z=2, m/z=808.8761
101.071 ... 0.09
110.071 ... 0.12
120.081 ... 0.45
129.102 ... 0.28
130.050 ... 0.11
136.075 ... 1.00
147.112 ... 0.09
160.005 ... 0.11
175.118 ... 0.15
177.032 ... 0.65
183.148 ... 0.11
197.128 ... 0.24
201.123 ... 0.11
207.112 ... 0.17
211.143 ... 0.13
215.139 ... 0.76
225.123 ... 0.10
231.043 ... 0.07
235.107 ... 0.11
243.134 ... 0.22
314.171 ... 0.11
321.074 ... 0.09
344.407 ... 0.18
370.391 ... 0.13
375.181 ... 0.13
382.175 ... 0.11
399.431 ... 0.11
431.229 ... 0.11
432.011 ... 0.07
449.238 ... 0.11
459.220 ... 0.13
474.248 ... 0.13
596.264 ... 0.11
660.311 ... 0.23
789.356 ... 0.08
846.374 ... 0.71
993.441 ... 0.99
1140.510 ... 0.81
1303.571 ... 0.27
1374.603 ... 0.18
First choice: EIAYFFGEGEVCPR
Reliability: near certain
PTMs: none | Formula: C74H105N17O22S | Calculated mass: 1615.7341 Da | Intensity explained: 69% | Source protein: Nucleoside diphosphate kinase (ndk, P0A764) | Location: 128-141 | Neutral mass: 1615.738 Da | Residues whose order the peaks leave open: E1-I2, G9-E10, C12-P13
Identified fragments:
101.071 ... 0.09 ?
110.071 ... 0.12 ?
120.081 ... 0.45 imm. F
129.102 ... 0.28 ?
130.050 ... 0.11 ?
136.075 ... 1.00 imm. Y
147.112 ... 0.09 ?
160.005 ... 0.11 ?
175.118 ... 0.15 y1+
177.032 ... 0.65 ?
183.148 ... 0.11 ?
197.128 ... 0.24 ?
201.123 ... 0.11 ?
207.112 ... 0.17 internal-AY-CO
211.143 ... 0.13 ?
215.139 ... 0.76 a2+
225.123 ... 0.10 b2-H2O+
231.043 ... 0.07 ?
235.107 ... 0.11 internal-AY
243.134 ... 0.22 b2+
314.171 ... 0.11 b3+
321.074 ... 0.09 ?
344.407 ... 0.18 ?
370.391 ... 0.13 ?
375.181 ... 0.13 y3+
382.175 ... 0.11 internal-AYF
399.431 ... 0.11 ?
431.229 ... 0.11 ?
432.011 ... 0.07 ?
449.238 ... 0.11 ?
459.220 ... 0.13 b4-H2O+
474.248 ... 0.13 y4+
596.264 ... 0.11 ?
660.311 ... 0.23 y6+
789.356 ... 0.08 y7+
846.374 ... 0.71 y8+
993.441 ... 0.99 y9+
1140.510 ... 0.81 y10+
1303.571 ... 0.27 y11+
1374.603 ... 0.18 y12+

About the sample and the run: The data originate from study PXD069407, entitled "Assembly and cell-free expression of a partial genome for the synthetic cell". Conditions of this sample: material: cell-free expression reaction (PURE system); time: 16 h at 37 °C; extract: tryptic digest. For digestion, trypsin was used. The instrument was Q Exactive.